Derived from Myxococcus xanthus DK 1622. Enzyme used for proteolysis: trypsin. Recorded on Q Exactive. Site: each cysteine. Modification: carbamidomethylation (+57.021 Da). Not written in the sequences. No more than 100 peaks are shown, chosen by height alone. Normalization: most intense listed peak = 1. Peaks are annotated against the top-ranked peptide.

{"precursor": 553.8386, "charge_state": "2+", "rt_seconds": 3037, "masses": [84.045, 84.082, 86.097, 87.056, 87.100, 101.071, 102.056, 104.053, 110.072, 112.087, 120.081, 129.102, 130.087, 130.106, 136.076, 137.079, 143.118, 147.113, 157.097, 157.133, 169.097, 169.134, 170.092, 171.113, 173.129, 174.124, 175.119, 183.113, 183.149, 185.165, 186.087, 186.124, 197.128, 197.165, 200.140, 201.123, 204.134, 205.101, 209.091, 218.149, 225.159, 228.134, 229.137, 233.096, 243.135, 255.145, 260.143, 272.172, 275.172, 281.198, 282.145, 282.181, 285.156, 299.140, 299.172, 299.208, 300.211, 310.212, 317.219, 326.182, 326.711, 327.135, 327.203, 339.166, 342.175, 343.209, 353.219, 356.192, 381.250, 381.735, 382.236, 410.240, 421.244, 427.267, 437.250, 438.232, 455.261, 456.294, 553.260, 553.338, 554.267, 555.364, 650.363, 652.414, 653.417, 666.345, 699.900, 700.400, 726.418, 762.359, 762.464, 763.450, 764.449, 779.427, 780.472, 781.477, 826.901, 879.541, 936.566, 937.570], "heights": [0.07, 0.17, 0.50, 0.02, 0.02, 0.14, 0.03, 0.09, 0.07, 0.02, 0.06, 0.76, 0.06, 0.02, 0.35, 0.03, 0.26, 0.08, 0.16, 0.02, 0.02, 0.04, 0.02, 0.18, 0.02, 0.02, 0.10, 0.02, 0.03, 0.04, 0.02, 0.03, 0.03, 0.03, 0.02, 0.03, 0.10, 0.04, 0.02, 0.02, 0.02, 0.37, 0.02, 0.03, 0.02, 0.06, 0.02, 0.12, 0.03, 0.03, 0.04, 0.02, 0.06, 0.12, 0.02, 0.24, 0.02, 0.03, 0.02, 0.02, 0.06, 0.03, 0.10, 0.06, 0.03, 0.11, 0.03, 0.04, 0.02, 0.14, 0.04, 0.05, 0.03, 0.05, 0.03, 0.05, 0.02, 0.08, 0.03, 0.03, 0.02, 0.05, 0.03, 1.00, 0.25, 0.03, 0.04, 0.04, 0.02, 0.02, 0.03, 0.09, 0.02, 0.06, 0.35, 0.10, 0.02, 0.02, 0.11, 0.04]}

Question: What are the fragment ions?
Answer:
- 175.119: y1 +R
- 272.172: y2 +P
- 343.209: y3 +A
- 456.294: y4 +L
- 652.414: y6 +PV
- 326.711: y6++
- 780.472: y7 +Q
- 879.541: y8 +V
- 936.566: y9 +G
- 171.113: b2 +GL
- 228.134: b3 +G
- 327.203: b4 +V
- 455.261: b5 +Q
- 255.145: y2-NH3
- 326.182: y3-NH3
- 763.450: y7-NH3
- 437.250: b5-H2O
- 438.232: b5-NH3
- 143.118: a2
- 200.140: a3
- 299.208: a4
- 427.267: a5
- 129.102: int GV-CO
- 157.097: int GV
- 169.097: int AP
- 169.134: int PV-CO
- 197.128: int PV
- 282.181: int LAP
- 285.156: int GVQ
- 310.212: int PVL
- 381.250: int PVLA
- 84.045: imm(Q-NH3)
- 86.097: imm(L/I)
- 101.071: imm(Q)
- 112.087: imm(R-NH3)
- 87.100: imm(L/I) 13C
- 130.106: int GV-CO 13C
- 229.137: b3 13C
- 300.211: a4 13C
- 653.417: y6 13C
- 764.449: y7-NH3 13C
- 781.477: y7 13C
- 937.570: y9 13C

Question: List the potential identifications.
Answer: GLGVQPVLAPR (0.99)